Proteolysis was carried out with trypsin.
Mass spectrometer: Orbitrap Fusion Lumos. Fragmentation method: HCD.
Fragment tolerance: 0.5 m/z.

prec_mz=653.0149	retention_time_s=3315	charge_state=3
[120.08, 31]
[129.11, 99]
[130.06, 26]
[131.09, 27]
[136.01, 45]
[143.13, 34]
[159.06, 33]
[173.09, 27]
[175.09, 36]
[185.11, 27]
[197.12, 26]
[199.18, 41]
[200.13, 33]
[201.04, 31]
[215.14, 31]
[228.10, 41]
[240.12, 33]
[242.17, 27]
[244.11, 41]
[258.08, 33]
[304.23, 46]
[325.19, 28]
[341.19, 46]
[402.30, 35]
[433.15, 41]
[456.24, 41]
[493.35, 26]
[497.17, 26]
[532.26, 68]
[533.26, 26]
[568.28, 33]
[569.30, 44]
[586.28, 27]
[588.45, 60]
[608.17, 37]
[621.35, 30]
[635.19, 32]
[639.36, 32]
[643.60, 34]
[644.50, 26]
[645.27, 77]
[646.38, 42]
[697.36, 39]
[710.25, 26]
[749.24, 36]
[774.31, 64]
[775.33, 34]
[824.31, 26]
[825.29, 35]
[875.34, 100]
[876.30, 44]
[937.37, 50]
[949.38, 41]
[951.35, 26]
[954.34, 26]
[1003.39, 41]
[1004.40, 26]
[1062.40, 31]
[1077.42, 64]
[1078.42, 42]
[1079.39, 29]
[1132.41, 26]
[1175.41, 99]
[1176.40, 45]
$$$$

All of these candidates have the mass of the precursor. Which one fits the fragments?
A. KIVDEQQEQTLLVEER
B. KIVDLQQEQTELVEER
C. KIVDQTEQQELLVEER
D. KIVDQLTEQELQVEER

Chosen: B (KIVDLQQEQTELVEER). Tally of matched b and y ions: 8 for A, 16 for B, 8 for C and 8 for D.

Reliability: confident
Assignments:
175.09	y1
242.17	b2
304.23	y2
341.19	b3
433.15	y3
456.24	b4
493.35	y8-18^2
532.26	y4
533.26	y4 isotope
569.30	b5
645.27	y5
646.38	y5 isotope
697.36	b6
774.31	y6
775.33	y6 isotope
875.34	y7
876.30	y7 isotope
954.34	b8
1003.39	y8
1004.40	y8 isotope
1132.41	y9